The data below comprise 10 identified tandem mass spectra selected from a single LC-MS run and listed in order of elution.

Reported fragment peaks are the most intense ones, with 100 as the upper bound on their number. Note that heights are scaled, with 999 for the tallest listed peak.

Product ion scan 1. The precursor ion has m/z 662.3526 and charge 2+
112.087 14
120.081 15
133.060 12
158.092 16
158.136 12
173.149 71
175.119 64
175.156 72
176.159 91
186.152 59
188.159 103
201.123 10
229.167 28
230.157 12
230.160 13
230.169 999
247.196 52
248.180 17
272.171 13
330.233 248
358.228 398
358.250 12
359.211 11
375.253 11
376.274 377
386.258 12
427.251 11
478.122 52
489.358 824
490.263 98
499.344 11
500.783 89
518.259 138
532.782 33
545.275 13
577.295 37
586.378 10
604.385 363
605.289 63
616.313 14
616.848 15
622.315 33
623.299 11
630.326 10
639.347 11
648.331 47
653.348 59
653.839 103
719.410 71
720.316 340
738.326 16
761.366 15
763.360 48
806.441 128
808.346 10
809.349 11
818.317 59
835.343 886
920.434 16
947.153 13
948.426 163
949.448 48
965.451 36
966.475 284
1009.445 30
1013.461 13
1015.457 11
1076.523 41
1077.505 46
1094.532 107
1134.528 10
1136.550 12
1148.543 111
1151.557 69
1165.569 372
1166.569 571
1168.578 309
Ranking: {"[+229.1629]-QC[+57.0215]SDDLK[+229.1629]": "99%"}
Precursor mass error: +0.0 ppm
Explained peaks:
  230.169 cleaved tag
  835.343 b5
  489.358 y2
  358.228 b1
  376.274 y1
  604.385 y3
  720.316 b4
  966.475 y6
  330.233 a1
  948.426 b6
  518.259 b2
  806.441 y5
  653.839 precursor-NH3^2
  490.263 a2
  719.410 y4
  605.289 b3
  818.317 b5-NH3
  653.348 precursor-H2O^2
  478.122 internal-C[+57.0215]SDD
  949.448 y6-NH3
  577.295 a3
  920.434 a6
  586.378 y3-H2O

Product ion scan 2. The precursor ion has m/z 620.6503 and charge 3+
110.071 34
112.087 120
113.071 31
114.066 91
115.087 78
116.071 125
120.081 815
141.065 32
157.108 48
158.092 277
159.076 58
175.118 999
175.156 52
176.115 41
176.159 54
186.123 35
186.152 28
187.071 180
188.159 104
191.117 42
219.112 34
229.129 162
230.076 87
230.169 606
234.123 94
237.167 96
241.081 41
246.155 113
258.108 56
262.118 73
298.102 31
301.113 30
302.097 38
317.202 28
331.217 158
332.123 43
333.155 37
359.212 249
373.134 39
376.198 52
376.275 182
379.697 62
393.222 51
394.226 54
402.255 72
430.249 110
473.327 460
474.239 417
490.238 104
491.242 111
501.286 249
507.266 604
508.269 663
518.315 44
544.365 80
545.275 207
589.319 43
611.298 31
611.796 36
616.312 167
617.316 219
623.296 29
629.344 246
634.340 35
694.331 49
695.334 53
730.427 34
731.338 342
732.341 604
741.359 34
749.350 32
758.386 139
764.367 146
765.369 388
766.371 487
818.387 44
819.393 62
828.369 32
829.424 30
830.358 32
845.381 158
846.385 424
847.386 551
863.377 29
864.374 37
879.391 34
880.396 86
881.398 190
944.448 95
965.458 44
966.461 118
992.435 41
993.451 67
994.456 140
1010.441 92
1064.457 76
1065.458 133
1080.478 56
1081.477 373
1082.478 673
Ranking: {"[+229.1629]-EAAQEADADGEAPK[+229.1629]": "99%"}
Precursor mass error: -1.3 ppm
Explained peaks:
  230.169 cleaved tag
  473.327 y2
  359.212 b1
  501.286 b3
  629.344 b4
  376.275 y1
  331.217 a1
  758.386 b5
  430.249 b2
  237.167 y2^2
  944.448 b7
  544.365 y3
  402.255 a2
  741.359 b5-NH3
  730.427 y5
  829.424 b6

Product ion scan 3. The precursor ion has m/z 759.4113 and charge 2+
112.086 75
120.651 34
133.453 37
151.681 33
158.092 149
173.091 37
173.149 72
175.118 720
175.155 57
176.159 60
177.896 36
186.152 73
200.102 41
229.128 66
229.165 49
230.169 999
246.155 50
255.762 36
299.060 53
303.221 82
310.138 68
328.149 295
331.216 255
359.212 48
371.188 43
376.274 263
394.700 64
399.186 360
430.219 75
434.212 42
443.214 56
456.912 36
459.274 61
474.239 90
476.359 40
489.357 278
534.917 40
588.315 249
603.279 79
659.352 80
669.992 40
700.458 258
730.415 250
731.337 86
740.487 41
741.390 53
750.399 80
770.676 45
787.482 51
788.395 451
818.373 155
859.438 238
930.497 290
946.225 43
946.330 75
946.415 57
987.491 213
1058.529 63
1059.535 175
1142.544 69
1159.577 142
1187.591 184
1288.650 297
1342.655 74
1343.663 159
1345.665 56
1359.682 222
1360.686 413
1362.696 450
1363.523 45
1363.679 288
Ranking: {"[+229.1629]-TQEAEAQATLAR": "99%"}
Precursor mass error: +2.1 ppm
Explained peaks:
  230.169 cleaved tag
  175.118 y1
  788.395 b5
  930.497 y9
  331.216 b1
  730.415 y7
  588.315 b3
  859.438 b6
  987.491 b7
  1187.591 y11
  1059.535 y10
  158.092 y1-NH3
  1159.577 b9
  303.221 a1
  750.399 precursor-H2O^2
  659.352 b4
  112.086 immonium R-NH3
  1142.544 b9-NH3
  229.128 y2-NH3
  1058.529 b8
  459.274 b2
  246.155 y2

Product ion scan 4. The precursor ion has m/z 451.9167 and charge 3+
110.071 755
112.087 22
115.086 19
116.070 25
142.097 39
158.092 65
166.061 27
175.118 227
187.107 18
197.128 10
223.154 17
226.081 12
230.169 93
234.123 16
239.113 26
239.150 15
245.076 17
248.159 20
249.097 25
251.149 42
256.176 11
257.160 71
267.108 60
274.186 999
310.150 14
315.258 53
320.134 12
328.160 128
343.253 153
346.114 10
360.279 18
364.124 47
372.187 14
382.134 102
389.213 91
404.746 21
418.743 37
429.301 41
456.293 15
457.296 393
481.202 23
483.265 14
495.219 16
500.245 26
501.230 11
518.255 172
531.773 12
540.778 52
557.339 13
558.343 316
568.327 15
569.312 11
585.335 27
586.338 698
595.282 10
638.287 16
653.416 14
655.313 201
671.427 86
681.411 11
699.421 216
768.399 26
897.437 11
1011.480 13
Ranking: {"[+229.1629]-LNELHEDVR": "99%"}
Precursor mass error: +2.3 ppm
Explained peaks:
  274.186 y2
  110.071 immonium H
  586.338 b3
  457.296 b2
  558.343 a3
  175.118 y1
  699.421 b4
  655.313 y5
  518.255 y4
  343.253 b1
  328.160 y5^2
  382.134 internal-HED
  230.169 cleaved tag
  389.213 y3
  671.427 a4
  257.160 y2-NH3
  158.092 y1-NH3
  267.108 internal-HE
  315.258 a1
  540.778 b7^2
  364.124 internal-HED-H2O
  251.149 internal-LH
  429.301 a2
  418.743 b5^2
  768.399 y6
  239.113 internal-HE-CO
  500.245 y4-H2O
  249.097 internal-HE-H2O
  481.202 internal-HEDV
  112.087 immonium R-NH3
  223.154 internal-LH-CO
  245.076 internal-ED
  638.287 y5-NH3
  495.219 internal-LHED
  568.327 b3-H2O
  372.187 y3-NH3
  483.265 b6^2
  1011.480 y8
  531.773 b7-H2O^2
  681.411 b4-H2O
  569.312 b3-NH3
  256.176 y2-H2O
  897.437 y7
  501.230 y4-NH3

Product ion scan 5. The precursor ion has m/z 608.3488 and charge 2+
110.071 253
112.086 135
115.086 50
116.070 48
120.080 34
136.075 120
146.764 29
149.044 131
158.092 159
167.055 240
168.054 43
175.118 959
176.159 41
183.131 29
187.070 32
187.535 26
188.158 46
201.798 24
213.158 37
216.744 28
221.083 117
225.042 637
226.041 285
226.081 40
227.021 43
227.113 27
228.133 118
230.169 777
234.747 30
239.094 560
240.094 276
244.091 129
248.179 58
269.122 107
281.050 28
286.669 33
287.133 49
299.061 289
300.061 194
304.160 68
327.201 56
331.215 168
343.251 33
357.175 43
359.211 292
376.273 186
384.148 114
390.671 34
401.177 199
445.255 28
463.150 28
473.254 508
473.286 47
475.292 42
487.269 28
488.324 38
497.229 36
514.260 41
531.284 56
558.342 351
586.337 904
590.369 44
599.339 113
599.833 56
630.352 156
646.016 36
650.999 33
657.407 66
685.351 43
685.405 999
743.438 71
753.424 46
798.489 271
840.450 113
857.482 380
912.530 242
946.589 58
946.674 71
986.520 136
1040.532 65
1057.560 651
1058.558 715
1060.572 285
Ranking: {"[+229.1629]-ENLVINER": "99%"}
Precursor mass error: +0.7 ppm
Explained peaks:
  685.405 b4
  175.118 y1
  586.337 b3
  230.169 cleaved tag
  473.254 b2
  857.482 y7
  558.342 a3
  359.211 b1
  798.489 b5
  912.530 b6
  401.177 y3-NH3
  331.215 a1
  158.092 y1-NH3
  630.352 y5
  112.086 immonium R-NH3
  244.091 internal-NE
  228.133 internal-NL
  599.339 precursor-H2O^2
  840.450 y7-NH3
  743.438 y6
  304.160 y2
  657.407 a4
  531.284 y4
  327.201 internal-NLV
  599.833 precursor-NH3^2
  287.133 y2-NH3
  357.175 internal-INE
  514.260 y4-NH3
  226.081 internal-NE-H2O
  213.158 internal-LV
  445.255 a2

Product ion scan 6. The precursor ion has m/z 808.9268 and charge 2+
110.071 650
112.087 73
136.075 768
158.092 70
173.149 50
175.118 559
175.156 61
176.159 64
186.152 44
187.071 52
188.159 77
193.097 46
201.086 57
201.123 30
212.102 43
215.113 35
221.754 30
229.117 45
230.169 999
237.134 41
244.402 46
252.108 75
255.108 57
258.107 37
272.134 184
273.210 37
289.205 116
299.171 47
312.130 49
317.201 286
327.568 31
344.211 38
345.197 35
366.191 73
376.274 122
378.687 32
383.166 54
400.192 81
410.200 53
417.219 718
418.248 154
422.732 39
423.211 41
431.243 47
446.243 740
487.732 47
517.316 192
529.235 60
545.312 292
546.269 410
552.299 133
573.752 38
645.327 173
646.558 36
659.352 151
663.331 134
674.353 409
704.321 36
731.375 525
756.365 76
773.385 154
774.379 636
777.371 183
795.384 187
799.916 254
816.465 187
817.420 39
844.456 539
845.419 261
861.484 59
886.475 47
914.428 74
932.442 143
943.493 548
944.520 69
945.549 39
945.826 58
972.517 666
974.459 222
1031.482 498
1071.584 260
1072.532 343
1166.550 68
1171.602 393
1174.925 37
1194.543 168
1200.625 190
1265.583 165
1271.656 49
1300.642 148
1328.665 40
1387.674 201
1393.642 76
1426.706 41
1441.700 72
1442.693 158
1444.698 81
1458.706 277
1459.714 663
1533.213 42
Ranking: {"[+229.1629]-SEVEGLQVEAGNR": "99%"}
Precursor mass error: +1.4 ppm
Explained peaks:
  230.169 cleaved tag
  446.243 b2
  417.219 y4
  972.517 b7
  175.118 y1
  943.493 y9
  844.456 b6
  731.375 b5
  674.353 b4
  1171.602 y11
  1072.532 y10
  545.312 b3
  317.201 b1
  1071.584 b8
  799.916 precursor-H2O^2
  517.316 a3
  1200.625 b9
  816.465 a6
  272.134 y2-NH3
  645.327 y6
  773.385 y7
  418.248 a2
  1300.642 y12
  289.205 a1
  400.192 y4-NH3
  756.365 y7-NH3
  112.087 immonium R-NH3
  158.092 y1-NH3
  944.520 a7
  529.235 y5-NH3
  201.086 internal-EA
  187.071 internal-EG
  1271.656 b10
  299.171 internal-GLQ
  886.475 y8
  229.117 internal-EV
  258.107 internal-EAG
  378.687 y7-NH3^2
  201.123 internal-EV-CO

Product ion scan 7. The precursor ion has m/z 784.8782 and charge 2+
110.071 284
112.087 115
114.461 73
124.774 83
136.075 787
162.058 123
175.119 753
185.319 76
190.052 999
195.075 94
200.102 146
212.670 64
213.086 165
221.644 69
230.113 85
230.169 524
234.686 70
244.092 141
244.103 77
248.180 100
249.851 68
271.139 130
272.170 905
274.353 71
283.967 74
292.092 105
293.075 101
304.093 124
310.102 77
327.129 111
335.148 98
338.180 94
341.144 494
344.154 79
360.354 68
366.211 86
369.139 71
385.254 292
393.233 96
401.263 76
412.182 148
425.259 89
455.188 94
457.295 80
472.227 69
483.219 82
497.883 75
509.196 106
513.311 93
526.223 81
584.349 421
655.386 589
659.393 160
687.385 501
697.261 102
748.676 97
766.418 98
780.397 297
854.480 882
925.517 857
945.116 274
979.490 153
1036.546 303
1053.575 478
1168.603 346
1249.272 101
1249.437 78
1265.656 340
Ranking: {"[+42.0106]-M[+15.9949]NPDQAAQAAQLPR": "99%"}
Precursor mass error: +0.4 ppm
Explained peaks:
  190.052 b1
  272.170 y2
  854.480 y8
  925.517 y9
  175.119 y1
  655.386 y6
  341.144 internal-PDQ
  1053.575 y10
  584.349 y5
  1168.603 y11
  1265.656 y12
  1036.546 y10-NH3
  385.254 y3
  213.086 internal-PD
  412.182 internal-PDQA
  200.102 internal-QA
  244.092 internal-DQ
  271.139 internal-QAA
  304.093 b2
  162.058 a1
  112.087 immonium R-NH3
  327.129 internal-NPD
  697.261 b6-H2O
  766.418 y7-NH3
  455.188 internal-NPDQ
  513.311 y4
  483.219 internal-PDQAA

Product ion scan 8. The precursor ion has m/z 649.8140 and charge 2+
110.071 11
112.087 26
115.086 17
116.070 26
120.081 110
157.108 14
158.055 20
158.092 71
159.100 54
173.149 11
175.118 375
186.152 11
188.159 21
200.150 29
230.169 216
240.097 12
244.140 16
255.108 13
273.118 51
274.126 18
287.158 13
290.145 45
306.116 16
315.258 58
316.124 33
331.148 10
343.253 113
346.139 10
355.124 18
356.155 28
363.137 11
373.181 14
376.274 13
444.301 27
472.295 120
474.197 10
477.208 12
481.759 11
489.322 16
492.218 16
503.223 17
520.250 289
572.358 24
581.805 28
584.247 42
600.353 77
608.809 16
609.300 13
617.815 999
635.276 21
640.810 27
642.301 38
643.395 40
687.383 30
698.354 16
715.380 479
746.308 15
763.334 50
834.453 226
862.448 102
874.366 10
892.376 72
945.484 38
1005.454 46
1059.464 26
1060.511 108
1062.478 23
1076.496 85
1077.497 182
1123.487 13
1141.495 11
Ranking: {"[+229.1629]-LEQDFM[+15.9949]DR": "99%"}
Precursor mass error: -3.2 ppm
Explained peaks:
  617.815 precursor-CH4SO^2
  715.380 b4
  175.118 y1
  520.250 y4-CH4SO
  834.453 a5
  230.169 cleaved tag
  472.295 b2
  343.253 b1
  120.081 immonium F
  1060.511 b7-CH4SO
  862.448 b5
  600.353 b3
  892.376 y7-CH4SO
  158.092 y1-NH3
  315.258 a1
  273.118 y2-NH3
  763.334 y6-CH4SO
  290.145 y2
  584.247 y4
  945.484 b6-CH4SO
  687.383 a4
  444.301 a2
  640.810 precursor-H2O^2
  112.087 immonium R-NH3
  572.358 a3
  635.276 y5-CH4SO
  698.354 b4-NH3
  373.181 y3-CH4SO
  157.108 y1-H2O

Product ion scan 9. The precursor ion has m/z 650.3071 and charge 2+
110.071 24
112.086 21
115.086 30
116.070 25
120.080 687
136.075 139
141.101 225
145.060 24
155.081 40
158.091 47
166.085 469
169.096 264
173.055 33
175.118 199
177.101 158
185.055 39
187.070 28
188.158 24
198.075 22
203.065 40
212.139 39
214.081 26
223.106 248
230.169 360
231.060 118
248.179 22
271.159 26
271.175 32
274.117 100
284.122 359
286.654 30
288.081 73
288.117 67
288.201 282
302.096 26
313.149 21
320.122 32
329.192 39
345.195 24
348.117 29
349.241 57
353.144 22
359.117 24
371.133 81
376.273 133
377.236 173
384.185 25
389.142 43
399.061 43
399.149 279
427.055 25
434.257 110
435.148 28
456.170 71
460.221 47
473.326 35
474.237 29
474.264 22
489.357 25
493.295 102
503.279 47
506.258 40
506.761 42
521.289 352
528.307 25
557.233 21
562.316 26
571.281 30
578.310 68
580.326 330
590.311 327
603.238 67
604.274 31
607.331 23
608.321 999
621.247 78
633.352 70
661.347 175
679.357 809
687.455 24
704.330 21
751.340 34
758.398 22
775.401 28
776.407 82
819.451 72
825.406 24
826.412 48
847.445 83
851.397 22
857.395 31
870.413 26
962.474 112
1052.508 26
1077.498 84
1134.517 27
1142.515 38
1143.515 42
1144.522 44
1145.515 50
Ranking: {"[+229.1629]-FGSSAPADDGF": "99%"}
Precursor mass error: +1.1 ppm
Explained peaks:
  608.321 b4
  679.357 b5
  120.080 immonium F
  166.085 y1
  230.169 cleaved tag
  284.122 internal-PAD
  521.289 b3
  580.326 a4
  590.311 b4-H2O
  399.149 internal-PADD
  169.096 internal-AP
  223.106 y2
  141.101 internal-AP-CO
  661.347 b5-H2O
  377.236 b1
  231.060 internal-DD
  962.474 b8
  434.257 b2
  493.295 a3
  1077.498 b9
  847.445 b7
  776.407 b6
  621.247 y6
  288.081 internal-DDG
  819.451 a7
  456.170 internal-PADDG
  603.238 y6-H2O
  349.241 a1
  503.279 b3-H2O
  203.065 internal-DD-CO
  173.055 internal-DG
  320.122 y3-H2O
  435.148 y4-H2O
  187.070 internal-AD
  1134.517 b10
  302.096 internal-ADD
  145.060 internal-GS
  359.117 internal-ADDG
  758.398 b6-H2O

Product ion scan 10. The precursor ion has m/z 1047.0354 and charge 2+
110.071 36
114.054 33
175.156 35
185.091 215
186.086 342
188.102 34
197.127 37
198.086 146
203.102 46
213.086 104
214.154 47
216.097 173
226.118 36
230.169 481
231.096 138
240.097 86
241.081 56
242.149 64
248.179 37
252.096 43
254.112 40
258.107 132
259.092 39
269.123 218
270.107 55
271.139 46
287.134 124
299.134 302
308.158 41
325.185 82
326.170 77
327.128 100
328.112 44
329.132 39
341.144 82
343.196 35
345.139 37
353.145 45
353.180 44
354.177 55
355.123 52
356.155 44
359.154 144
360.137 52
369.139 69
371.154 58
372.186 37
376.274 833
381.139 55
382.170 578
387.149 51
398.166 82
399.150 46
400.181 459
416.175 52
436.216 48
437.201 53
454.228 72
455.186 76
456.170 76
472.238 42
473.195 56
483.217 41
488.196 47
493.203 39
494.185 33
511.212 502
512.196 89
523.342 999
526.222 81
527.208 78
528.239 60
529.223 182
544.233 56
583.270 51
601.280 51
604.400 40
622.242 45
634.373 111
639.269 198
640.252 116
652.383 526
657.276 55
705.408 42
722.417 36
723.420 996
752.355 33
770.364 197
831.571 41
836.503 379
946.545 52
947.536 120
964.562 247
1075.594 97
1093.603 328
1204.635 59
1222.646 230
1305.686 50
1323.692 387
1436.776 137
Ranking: {"[+42.0106]-AANTEQLTEEQIAEFK[+229.1629]": "99%"}
Precursor mass error: +1.7 ppm
Explained peaks:
  523.342 y2
  723.420 y4
  376.274 y1
  382.170 b4-H2O
  652.383 y3
  511.212 b5-H2O
  230.169 cleaved tag
  400.181 b4
  1323.692 y9
  836.503 y5
  186.086 internal-AN
  1093.603 y7
  299.134 b3
  964.562 y6
  1222.646 y8
  269.123 internal-ANT-H2O
  185.091 b2
  639.269 b6-H2O
  770.364 b7
  529.223 b5
  216.097 internal-NT
  198.086 internal-NT-H2O
  359.154 internal-TEQ
  231.096 internal-TE
  1436.776 y10
  258.107 internal-EQ
  287.134 internal-ANT
  947.536 y6-NH3
  640.252 b6-NH3
  634.373 y3-H2O
  213.086 internal-TE-H2O
  327.128 internal-NTE-H2O
  1075.594 y7-H2O
  512.196 b5-NH3
  240.097 internal-EQ-H2O
  325.185 internal-QLT-H2O
  341.144 internal-TEQ-H2O
  369.139 internal-EEQ-H2O
  242.149 internal-QL
  1204.635 y8-H2O
  241.081 internal-EE-H2O
  473.195 internal-NTEQ
  657.276 b6
  416.175 internal-ANTE
  946.545 y6-H2O
  360.137 internal-TEE
  387.149 internal-EEQ
  1305.686 y9-H2O
  214.154 internal-QL-CO
  488.196 internal-TEEQ
  203.102 internal-TE-CO
  271.139 a3
  705.408 y4-H2O
  472.238 internal-TEQL
  259.092 internal-EE
  345.139 internal-NTE
  372.186 a4
  343.196 internal-QLT
  188.102 internal-NT-CO
  114.054 b1
  752.355 b7-H2O

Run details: Organism(s): Chlamydomonas reinhardtii. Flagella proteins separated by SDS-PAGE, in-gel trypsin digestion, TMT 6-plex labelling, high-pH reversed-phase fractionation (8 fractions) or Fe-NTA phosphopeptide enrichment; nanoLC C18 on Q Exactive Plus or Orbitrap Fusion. The sample was digested using trypsin. Fragmentation by HCD.